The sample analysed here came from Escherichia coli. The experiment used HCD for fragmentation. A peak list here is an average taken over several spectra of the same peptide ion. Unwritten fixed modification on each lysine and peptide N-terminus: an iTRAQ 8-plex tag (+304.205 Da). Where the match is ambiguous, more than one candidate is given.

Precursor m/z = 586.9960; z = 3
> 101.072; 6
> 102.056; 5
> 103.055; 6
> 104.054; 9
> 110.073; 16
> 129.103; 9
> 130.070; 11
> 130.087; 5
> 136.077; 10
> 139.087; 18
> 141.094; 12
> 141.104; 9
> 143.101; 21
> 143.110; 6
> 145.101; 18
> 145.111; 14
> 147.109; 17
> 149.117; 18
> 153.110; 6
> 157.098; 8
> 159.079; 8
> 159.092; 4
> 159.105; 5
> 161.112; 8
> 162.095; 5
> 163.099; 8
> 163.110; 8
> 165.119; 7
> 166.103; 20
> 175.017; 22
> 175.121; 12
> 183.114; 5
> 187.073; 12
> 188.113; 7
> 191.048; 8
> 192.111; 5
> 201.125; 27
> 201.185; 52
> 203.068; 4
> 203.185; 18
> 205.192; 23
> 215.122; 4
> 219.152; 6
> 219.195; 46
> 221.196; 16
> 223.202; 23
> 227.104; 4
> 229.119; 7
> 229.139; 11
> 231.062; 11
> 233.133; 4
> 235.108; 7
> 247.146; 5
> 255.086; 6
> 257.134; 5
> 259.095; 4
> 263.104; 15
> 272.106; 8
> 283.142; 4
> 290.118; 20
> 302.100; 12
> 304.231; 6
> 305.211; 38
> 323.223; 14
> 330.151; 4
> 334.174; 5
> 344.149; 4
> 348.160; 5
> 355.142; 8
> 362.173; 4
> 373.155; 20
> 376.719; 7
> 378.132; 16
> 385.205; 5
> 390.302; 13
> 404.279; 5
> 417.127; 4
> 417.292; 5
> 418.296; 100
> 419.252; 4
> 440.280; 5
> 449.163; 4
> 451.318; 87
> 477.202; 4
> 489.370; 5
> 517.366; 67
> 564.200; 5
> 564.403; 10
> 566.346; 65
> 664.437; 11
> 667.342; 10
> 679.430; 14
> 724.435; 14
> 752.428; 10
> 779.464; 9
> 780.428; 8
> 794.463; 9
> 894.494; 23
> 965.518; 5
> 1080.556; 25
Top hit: IVFDDADLDK (prob. 99%)
Mods: only the fixed ones
Theoretical neutral mass: 1757.9661 Da
Intensity explained: 38%
From protein: Succinate-semialdehyde dehydrogenase [NADP(+)] GabD (gabD, P25526)
Annotated peaks: {"302.100": "int DDA", "305.211": "intact tag", "344.149": "int DLD", "362.173": "int VFD", "378.132": "int FDD", "390.302": "a1", "417.127": "int DDAD", "418.296": "b1", "449.163": "int FDDA", "451.318": "y1", "477.202": "int VFDD", "489.370": "a2", "517.366": "b2", "566.346": "y2", "664.437": "b3", "679.430": "y3", "779.464": "b4", "794.463": "y4", "894.494": "b5", "965.518": "b6", "1080.556": "b7"}